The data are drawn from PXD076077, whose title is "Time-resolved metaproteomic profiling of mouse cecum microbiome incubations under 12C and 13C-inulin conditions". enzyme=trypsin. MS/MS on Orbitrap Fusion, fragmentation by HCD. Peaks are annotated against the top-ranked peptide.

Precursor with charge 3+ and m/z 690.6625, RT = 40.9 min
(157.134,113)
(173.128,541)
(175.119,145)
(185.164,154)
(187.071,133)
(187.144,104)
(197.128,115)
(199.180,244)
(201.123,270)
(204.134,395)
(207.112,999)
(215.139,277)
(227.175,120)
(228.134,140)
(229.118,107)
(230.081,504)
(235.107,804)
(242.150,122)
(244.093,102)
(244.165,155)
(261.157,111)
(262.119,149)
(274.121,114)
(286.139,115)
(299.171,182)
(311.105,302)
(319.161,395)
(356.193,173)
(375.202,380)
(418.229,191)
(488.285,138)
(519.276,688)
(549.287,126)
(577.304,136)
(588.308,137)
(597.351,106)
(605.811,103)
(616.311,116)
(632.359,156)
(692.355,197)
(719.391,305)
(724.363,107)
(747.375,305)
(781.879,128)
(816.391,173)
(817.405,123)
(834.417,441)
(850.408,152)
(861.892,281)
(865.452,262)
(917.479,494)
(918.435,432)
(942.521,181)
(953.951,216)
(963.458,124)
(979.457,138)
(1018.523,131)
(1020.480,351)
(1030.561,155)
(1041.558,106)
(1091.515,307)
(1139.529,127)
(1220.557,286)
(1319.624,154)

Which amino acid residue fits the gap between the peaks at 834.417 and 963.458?
Gap 129.041: glutamate (E), residue mass 129.043.

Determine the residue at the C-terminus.
K (lysine).

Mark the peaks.
* 204.13 = y2 +GK
* 319.16 = y3 +D
* 418.23 = y4 +V
* 519.28 = y5 +T
* 632.36 = y6 +I
* 719.39 = y7 +S
* 834.42 = y8 +D
* 963.46 = y9 +E
* 1020.48 = y10 +G
* 1091.52 = y11 +A
* 1220.56 = y12 +E
* 1319.62 = y13 +V
* 724.36 = y14++ +K
* 781.88 = y15++ +D
* 861.89 = y16++ +C[+57.0215]
* 918.44 = y17++ +L
* 953.95 = y18++ +A
* 235.11 = b2 +YA
* 850.41 = b7
* 979.46 = b8 +E
* 207.11 = a2
* 173.13 = int SI-CO
* 187.07 = int GE
* 187.14 = int IT-CO
* 197.13 = int IT-H2O
* 201.12 = int SI
* 215.14 = int IT
* 229.12 = int VE
* 274.12 = int LC[+57.0215]

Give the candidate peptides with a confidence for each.
YALC[+57.0215]DKVEAGEDSITVDGK (secure)

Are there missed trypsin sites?
1: after K6.

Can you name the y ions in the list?
y2, y3, y4, y5, y6, y7, y8, y9, y10, y11, y12, y13, y14, y15, y16, y17 and y18.

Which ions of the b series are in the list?
b2, b7 and b8.